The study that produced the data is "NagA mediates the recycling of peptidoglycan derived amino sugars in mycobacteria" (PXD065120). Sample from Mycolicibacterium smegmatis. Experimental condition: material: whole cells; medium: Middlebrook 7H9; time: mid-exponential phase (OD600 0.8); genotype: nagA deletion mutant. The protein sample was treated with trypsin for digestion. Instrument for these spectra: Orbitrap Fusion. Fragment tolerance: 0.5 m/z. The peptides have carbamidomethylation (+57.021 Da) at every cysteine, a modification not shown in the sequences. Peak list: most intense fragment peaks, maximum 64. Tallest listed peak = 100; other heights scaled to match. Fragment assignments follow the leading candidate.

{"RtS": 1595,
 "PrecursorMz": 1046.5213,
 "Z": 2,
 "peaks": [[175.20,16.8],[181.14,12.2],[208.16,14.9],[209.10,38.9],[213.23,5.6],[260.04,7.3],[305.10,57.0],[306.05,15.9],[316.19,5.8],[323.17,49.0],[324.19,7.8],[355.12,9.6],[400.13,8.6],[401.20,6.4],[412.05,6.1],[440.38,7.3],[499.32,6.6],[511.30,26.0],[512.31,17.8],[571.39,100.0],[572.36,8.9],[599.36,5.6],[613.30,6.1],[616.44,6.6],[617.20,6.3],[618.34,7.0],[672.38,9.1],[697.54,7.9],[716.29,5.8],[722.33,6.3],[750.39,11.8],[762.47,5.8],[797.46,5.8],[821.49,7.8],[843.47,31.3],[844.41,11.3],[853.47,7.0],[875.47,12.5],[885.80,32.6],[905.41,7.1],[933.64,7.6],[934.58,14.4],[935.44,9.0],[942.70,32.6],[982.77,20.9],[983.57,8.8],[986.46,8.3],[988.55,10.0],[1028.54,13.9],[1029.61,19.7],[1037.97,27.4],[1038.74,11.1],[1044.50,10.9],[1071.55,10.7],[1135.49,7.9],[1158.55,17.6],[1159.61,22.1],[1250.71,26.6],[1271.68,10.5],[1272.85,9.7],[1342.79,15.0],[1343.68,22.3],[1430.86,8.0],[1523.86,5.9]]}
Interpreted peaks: 305.10 b3-18; 323.17 b3; 209.10 b2; 942.70 y18^2; 885.80 y17^2; 511.30 y4; 1158.55 y11; 1342.79 y13; 934.58 b9; 181.14 a2; 750.39 b7; 1071.55 y10; 1271.68 y12; 1272.85 y12 M+1; 935.44 b9 M+1; 697.54 y6; 821.49 b8; 933.64 y18-18^2; 440.38 y3; 722.33 a7
ID: HANPCGIAISSTSVADAHRK (90%)
Mods: only the fixed ones | Precursor error: +0.0 ppm | Share of listed intensity explained: 39% | Bonds covered: 9 of 19 | Order not shown by the fragments: H1-A2, P4-I7, S11-V14, A15-D16, H18-K20